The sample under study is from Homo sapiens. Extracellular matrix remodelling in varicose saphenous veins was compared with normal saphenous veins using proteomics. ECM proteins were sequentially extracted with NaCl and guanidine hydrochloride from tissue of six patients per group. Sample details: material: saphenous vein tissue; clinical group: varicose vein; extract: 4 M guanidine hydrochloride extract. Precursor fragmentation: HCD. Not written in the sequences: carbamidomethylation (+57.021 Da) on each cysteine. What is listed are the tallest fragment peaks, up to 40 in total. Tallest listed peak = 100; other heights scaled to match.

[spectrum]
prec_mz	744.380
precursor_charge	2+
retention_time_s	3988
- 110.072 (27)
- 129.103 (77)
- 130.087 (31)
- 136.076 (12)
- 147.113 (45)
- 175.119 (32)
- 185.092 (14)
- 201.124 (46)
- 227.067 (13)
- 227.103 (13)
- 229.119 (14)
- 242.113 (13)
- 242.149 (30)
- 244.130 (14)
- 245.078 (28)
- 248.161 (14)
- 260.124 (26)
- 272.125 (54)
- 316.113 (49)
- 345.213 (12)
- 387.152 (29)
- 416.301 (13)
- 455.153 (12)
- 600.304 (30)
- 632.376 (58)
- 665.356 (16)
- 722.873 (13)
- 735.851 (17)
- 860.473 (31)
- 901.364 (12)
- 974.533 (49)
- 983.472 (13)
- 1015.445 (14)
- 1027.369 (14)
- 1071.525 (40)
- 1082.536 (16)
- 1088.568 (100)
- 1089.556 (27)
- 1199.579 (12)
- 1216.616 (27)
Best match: [Carbamyl]-DLQNNDISELRK
Probability correct: 99%
Other possibilities: none found
Molecular formula: C60H102N20O24; Protein match: Biglycan (BGN, P21810); Protein positions: 96-107; Protein's organism: Homo sapiens
Ion assignments: {"y1": 147.113, "y3": 416.301, "y5": 632.376, "y7": 860.473, "y8": 974.533, "y9": 1088.568, "y10": 1216.616, "y11++": 665.356, "b2": 272.125, "y1-H2O": 129.103, "y1-NH3": 130.087, "y9-NH3": 1071.525, "y10-NH3": 1199.579, "y10-NH3++": 600.304, "a2": 244.130, "p-NH3++": 735.851, "int IS": 201.124, "int DI": 229.119, "int LQ": 242.149}